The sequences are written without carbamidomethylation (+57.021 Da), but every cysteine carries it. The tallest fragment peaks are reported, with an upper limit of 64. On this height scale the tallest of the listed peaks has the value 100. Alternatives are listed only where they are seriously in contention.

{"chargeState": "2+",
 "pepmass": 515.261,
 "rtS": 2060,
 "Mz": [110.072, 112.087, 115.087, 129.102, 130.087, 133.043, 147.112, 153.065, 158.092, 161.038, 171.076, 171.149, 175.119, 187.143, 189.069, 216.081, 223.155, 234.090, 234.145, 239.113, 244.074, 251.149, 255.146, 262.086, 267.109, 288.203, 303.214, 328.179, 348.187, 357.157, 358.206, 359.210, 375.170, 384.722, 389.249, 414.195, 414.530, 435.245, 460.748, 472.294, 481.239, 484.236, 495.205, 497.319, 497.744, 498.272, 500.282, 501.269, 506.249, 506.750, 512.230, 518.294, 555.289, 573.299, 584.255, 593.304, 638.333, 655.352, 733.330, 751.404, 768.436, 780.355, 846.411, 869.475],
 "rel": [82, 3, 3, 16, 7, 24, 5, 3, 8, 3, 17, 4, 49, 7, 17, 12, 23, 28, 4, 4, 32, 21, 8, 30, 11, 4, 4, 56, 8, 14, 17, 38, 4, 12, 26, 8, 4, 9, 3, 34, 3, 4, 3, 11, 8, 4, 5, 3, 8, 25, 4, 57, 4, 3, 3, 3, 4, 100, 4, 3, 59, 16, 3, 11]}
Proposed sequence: CTLHETIR, 99%
Mods: only the fixed ones | Molecular formula: C42H72N14O14S | Calculated monoisotopic mass: 1028.5073 Da | Cleavages seen: 7 of 7 | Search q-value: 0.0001 | Neutral mass: 1028.507 Da
Fragment assignments: 110.072 imm H, 112.087 imm R-NH3, 133.043 a1, 158.092 y1-NH3, 175.119 y1, 223.155 int LH-CO, 234.090 a2, 239.113 int HE-CO, 244.074 b2-H2O, 251.149 int LH, 262.086 b2, 267.109 int HE, 288.203 y2, 328.179 y5²⁺, 357.157 b3-H2O, 375.170 b3, 384.722 y6²⁺, 389.249 y3, 435.245 y7²⁺, 481.239 int TLHE, 484.236 a4, 500.282 y4-H2O, 501.269 y4-NH3, 506.750 prec-NH3²⁺, 512.230 b4, 518.294 y4, 655.352 y5, 751.404 y6-NH3, 768.436 y6

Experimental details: The protein sample was treated with trypsin for digestion. Spectra from Q Exactive.